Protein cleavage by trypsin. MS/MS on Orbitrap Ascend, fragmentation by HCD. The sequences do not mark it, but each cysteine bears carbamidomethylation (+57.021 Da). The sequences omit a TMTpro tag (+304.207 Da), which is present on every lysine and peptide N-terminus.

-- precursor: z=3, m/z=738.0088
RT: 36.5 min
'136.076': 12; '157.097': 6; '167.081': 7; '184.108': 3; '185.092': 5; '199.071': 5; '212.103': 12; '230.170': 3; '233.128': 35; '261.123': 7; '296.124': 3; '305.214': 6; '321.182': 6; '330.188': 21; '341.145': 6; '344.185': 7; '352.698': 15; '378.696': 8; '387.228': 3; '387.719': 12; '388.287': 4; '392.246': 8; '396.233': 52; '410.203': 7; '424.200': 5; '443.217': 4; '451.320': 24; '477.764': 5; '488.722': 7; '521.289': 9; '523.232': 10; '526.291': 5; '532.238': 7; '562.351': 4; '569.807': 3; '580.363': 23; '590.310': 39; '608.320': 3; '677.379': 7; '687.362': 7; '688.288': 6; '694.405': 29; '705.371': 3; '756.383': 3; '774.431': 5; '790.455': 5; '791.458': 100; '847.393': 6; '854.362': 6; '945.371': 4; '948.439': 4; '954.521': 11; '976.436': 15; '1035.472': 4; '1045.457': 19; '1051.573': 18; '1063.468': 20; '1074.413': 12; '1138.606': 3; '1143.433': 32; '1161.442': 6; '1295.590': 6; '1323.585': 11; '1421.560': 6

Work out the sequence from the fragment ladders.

With m/z 738.0088 and charge 3+, the precursor has a neutral mass of 2211.005 Da.

y ladder, starting at 19.018 for water plus a proton, read from the C-terminus:
y1 451.320: +432.302 = K(+304.21)
y2 580.363: +129.043 = E
y3 694.405: +114.042 = N
y4 791.458: +97.053 = P
y5 954.521: +163.063 = Y
y6 1051.573: +97.052 = P
y7 1138.606: +87.033 = S
Last y -> MH+ (whole peptide): 1073.41 = a stretch that the mass alone does not identify

b series from the N-terminal end, starting value H+ (1.007):
b1 392.246: +391.239 = S with the terminal +304.21
b2 521.289: +129.043 = E
b3 688.288: +166.999 = S(+79.97)
b5 945.371: +257.083 = a gap consistent with C(+57.02) + P, or E + Q
b6 1074.413: +129.042 = E
b7 1161.442: +87.029 = S
b9 1421.560: +260.118 = a gap consistent with L/I + M(+15.99), or P + Y

Together the steps give SES[Phospho]{257.083}ESPYPNEK, with each open stretch written as its mass.

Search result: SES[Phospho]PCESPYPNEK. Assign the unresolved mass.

PC[Carbamidomethyl] accounts for the 257.083 gap (calc. 257.083).
Calculated mass 2211.005 Da; observed 2211.005 Da.

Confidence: confident, 99%
Explained peaks: {"y1 +K": 451.320, "y2 +E": 580.363, "y3 +N": 694.405, "y4 +P": 791.458, "y4^2+": 396.233, "y5 +Y": 954.521, "y5^2+": 477.764, "y6 +P": 1051.573, "y6^2+": 526.291, "y7 +S": 1138.606, "y7^2+": 569.807, "b1 +S": 392.246, "b2 +E": 521.289, "b3 +S[Phospho]": 688.288, "b5 +PC": 945.371, "b6 +E": 1074.413, "b7 +S": 1161.442, "b9 +PY": 1421.560, "y2-18": 562.351, "y3-17": 677.379, "y4-17": 774.431, "y4-18^2+": 387.228, "y4-17^2+": 387.719, "b3-98": 590.310, "b4-98": 687.362, "b5-98": 847.393, "b6-98": 976.436, "b7-98": 1063.468, "b7-18": 1143.433, "b9-98": 1323.585, "internal SP-28": 157.097, "internal SP-18": 167.081, "internal PN-28": 184.108, "internal SP": 185.092, "internal PN": 212.103, "internal PY-28": 233.128, "internal PY": 261.123, "internal PNE": 341.145, "Y immonium": 136.076, "intact tag": 305.214}